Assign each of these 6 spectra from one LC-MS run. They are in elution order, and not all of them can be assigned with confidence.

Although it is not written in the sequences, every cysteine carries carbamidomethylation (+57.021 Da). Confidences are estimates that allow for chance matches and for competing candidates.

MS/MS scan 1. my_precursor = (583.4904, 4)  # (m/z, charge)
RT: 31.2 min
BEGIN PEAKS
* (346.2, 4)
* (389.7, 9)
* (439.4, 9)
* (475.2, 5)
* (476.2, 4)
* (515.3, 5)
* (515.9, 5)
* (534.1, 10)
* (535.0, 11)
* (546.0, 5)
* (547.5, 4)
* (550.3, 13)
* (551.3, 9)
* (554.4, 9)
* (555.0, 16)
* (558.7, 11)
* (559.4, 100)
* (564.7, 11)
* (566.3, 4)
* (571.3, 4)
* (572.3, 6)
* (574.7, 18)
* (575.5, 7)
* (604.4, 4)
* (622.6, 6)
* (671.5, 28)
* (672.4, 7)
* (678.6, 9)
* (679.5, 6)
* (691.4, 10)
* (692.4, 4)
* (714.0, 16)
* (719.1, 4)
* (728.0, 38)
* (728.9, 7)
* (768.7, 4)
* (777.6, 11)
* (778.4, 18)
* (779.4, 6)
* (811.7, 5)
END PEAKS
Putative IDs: {"[Gln->pyro-Glu]-QRS[Phospho]HSHEDEDGIVSSEYHR": "uncertain", "[Gln->pyro-Glu]-QRSHS[Phospho]HEDEDGIVSSEYHR": "uncertain"}
Protein: Histidine rich calcium binding protein (Hrc, G5E8J6)
Fragment annotation (best match):
475.2 → y3
604.4 → y4
691.4 → y5
778.4 → y6
439.4 → y7²⁺
572.3 → b4
671.5 → b11²⁺
728.0 → b12²⁺
777.6 → b13²⁺
389.7 → y6²⁺ or b6-H2O²⁺
559.4 → p-H3PO4⁴⁺
692.4 → y5+i

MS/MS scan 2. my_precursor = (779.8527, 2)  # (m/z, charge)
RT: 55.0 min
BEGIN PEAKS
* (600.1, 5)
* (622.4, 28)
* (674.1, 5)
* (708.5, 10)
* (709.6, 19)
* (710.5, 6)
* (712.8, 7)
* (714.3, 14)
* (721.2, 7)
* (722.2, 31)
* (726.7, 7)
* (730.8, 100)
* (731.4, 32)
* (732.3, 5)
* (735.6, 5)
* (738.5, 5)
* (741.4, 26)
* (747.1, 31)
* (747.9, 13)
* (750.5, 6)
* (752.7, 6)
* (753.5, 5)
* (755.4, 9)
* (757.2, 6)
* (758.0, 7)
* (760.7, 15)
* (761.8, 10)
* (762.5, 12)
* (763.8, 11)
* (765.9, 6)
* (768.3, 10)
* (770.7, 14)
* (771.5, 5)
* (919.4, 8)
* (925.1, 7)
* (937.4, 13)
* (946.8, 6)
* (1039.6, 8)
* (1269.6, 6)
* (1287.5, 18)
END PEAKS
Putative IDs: {"[Gln->pyro-Glu]-QQS[Phospho]LGGSESPGPVPR": "outside chance", "[Gln->pyro-Glu]-QQSLGGSES[Phospho]PGPVPR": "outside chance"}
Fragment annotation (best match):
622.4 → y6
709.6 → y7
1039.6 → y11
721.2 → b7
937.4 → b9
1287.5 → b13
919.4 → b9-H2O
1269.6 → b13-H2O
730.8 → p-H3PO4²⁺
770.7 → p-H2O²⁺
710.5 → y7+i

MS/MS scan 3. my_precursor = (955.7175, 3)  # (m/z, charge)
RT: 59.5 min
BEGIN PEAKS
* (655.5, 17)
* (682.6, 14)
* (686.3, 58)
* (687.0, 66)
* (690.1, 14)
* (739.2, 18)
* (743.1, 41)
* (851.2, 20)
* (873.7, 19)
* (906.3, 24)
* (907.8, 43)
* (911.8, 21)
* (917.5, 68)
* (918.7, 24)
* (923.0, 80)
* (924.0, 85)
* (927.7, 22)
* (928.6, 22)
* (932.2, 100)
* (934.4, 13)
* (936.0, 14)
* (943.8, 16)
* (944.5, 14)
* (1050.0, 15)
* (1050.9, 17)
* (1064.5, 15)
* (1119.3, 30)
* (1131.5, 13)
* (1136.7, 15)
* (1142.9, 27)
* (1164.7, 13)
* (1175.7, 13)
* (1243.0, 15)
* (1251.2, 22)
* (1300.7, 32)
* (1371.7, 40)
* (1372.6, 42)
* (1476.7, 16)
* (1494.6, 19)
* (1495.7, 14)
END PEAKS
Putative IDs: {"SRTLS[Phospho]QS[Phospho]SESGTLPSGPPGHTM[Oxidation]EVSC": "outside chance", "SRTLS[Phospho]QSS[Phospho]ESGTLPSGPPGHTM[Oxidation]EVSC": "outside chance", "SRTLS[Phospho]QSSES[Phospho]GTLPSGPPGHTM[Oxidation]EVSC": "outside chance", "SRTLSQS[Phospho]S[Phospho]ESGTLPSGPPGHTM[Oxidation]EVSC": "outside chance"}
Fragment annotation (best match):
1371.7 → y13
686.3 → y13²⁺
743.1 → y14²⁺
1494.6 → b13
1251.2 → b23²⁺
1300.7 → b24²⁺
1064.5 → b21-H3PO4²⁺
923.0 → p-H3PO4³⁺
1372.6 → y13+i
1495.7 → b13+i

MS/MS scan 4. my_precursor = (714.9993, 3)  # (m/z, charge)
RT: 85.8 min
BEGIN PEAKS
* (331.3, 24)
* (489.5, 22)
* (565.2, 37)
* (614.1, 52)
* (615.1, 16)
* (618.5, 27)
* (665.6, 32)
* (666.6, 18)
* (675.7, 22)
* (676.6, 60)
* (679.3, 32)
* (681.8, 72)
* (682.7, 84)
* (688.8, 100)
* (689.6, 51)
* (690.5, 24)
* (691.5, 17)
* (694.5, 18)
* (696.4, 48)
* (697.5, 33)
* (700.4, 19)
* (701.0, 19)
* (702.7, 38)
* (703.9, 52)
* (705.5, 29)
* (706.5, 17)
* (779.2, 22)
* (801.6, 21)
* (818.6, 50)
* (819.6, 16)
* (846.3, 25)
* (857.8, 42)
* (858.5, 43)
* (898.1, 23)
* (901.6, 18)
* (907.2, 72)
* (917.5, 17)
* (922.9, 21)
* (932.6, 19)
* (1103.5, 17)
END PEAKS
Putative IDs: {"S[Phospho]SKASLGSLEGEVEAEASSPK": "outside chance", "SS[Phospho]KASLGSLEGEVEAEASSPK": "outside chance", "SSKAS[Phospho]LGSLEGEVEAEASSPK": "outside chance", "SSKASLGS[Phospho]LEGEVEAEASSPK": "outside chance"}
Protein: AHNAK nucleoprotein (Ahnak, E9Q616)
Fragment annotation (best match):
331.3 → y3
489.5 → y5
618.5 → y6
818.6 → y8
917.5 → y9
614.1 → b12²⁺
907.2 → b18²⁺
694.5 → b7-NH3
565.2 → b12-H3PO4²⁺
679.3 → b14-H3PO4²⁺
779.2 → b16-H3PO4²⁺
898.1 → b18-H2O²⁺
901.6 → b19-H3PO4²⁺
682.7 → p-H3PO4³⁺
819.6 → y8+i

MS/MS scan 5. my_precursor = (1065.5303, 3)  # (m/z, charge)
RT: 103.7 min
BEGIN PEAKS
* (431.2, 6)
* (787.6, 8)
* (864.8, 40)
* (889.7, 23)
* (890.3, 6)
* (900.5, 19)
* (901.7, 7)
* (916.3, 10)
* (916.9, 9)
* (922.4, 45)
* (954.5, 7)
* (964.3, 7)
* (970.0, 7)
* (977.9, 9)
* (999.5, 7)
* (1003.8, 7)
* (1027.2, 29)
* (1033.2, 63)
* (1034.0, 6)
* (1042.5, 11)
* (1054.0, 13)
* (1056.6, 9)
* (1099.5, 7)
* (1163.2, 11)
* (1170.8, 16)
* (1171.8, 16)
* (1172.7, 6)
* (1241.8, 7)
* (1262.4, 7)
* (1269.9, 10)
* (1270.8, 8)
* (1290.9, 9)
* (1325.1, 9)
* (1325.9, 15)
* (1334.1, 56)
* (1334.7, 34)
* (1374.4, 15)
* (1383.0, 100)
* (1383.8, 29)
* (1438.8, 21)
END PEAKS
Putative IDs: {"ATEEPS[Phospho]GTGSDELIKSDQVNGVLVLSLLDK": "outside chance", "ATEEPSGT[Phospho]GSDELIKSDQVNGVLVLSLLDK": "outside chance", "ATEEPSGTGS[Phospho]DELIKSDQVNGVLVLSLLDK": "outside chance", "ATEEPSGTGSDELIKS[Phospho]DQVNGVLVLSLLDK": "outside chance"}
Protein: Caveolae-associated protein 1 (Cavin1, O54724)
Fragment annotation (best match):
787.6 → y7
900.5 → y8
999.5 → y9
1056.6 → y10
1170.8 → y11
1269.9 → y12
864.8 → y16²⁺
977.9 → y18²⁺
1042.5 → y19²⁺
1334.1 → y25²⁺
1383.0 → y26²⁺
922.4 → y26³⁺
431.2 → b4
1241.8 → y24-H2O²⁺
916.3 → y26-H2O³⁺
954.5 → b18-H2O²⁺
964.3 → b19-H3PO4²⁺
1003.8 → b19-H2O²⁺
1033.2 → p-H3PO4³⁺
901.7 → y8+i
1270.8 → y12+i

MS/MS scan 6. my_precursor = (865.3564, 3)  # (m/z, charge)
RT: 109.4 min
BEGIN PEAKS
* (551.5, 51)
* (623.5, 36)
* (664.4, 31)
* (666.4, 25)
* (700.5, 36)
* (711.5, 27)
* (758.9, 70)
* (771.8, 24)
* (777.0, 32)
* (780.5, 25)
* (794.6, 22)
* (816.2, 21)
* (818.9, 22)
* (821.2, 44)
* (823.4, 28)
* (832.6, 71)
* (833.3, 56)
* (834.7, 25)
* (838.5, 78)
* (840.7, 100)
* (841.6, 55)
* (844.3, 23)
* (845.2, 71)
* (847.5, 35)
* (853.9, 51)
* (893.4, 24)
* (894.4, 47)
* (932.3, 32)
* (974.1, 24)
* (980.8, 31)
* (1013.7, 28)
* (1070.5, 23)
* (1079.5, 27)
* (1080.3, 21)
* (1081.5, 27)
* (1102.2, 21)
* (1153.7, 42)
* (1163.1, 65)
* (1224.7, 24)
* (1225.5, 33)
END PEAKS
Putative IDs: unassigned

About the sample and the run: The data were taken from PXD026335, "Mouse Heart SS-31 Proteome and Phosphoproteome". This one is from Mus musculus. The sample: material: heart; extract: phosphopeptide enrichment (Fe-IMAC); method: LTQ Orbitrap Velos, CID ion trap MS/MS. The proteins had been digested by trypsin. The experiment used CID for fragmentation. Low-resolution MS/MS; allow 0.5 m/z on fragment masses.